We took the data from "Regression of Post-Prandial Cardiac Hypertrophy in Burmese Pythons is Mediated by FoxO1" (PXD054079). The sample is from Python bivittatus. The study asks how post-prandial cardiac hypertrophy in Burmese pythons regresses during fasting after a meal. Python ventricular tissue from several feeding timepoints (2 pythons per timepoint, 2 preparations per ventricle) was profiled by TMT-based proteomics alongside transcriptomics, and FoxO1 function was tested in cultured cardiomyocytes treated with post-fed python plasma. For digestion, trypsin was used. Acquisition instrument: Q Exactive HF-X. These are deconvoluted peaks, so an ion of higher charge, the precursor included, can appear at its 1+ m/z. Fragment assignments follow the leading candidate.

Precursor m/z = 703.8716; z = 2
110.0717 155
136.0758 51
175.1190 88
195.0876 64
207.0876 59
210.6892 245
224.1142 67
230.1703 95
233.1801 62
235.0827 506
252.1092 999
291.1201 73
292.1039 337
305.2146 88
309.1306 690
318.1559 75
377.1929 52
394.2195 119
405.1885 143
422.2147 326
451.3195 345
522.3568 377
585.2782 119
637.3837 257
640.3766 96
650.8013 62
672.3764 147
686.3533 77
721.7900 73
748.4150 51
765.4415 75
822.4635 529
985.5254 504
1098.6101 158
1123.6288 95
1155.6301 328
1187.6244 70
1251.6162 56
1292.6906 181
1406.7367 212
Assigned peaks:
451.32: y1
522.36: y2
637.38: y3
765.44: y4
822.46: y5
985.53: y6
1098.61: y7
1155.63: y8
1292.69: y9
252.11: b2
309.13: b3
422.21: b4
585.28: b5
748.42: y4-NH3
235.08: b2-NH3
291.12: b3-H2O
292.10: b3-NH3
405.19: b4-NH3
224.11: a2
394.22: a4
1406.74: p
195.09: int HG
110.07: imm H
136.08: imm Y
305.21: cleaved tag
Ranked matches:
- NHGLYGQDAK[TMTpro] (0.99)
PTMs: a TMTpro tag on K10
Elemental formula: C55[13C]7H96N16[15N]2O19
Monoisotopic mass: 1405.7275 Da
Mass error: +0.8 ppm
Intensity explained: 83%
Cleavages seen: 9 of 9
Protein's organism: Python bivittatus
Residues the ladder does not order: none